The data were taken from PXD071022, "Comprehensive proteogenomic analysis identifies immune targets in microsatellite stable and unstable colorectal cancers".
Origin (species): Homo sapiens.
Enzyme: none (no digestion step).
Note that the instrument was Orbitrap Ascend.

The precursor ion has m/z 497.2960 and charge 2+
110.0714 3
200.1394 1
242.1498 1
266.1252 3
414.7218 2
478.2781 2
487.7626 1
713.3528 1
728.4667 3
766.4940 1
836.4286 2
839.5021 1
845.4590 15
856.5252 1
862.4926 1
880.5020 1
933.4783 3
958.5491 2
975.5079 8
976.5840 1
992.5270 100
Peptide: HQLVKQQL
Probability correct: 65%
Competing matches: HQVLRDIL, probability 30%; HQVIKANAL, probability 5%
What each peak is, assuming the first: Imm-H 110.0714, y2-H2O 242.1498, b2 266.1252, b4 478.2781, y6 728.4667, y7-NH3 839.5021, b7-NH3 845.4590, y7 856.5252, b7 862.4926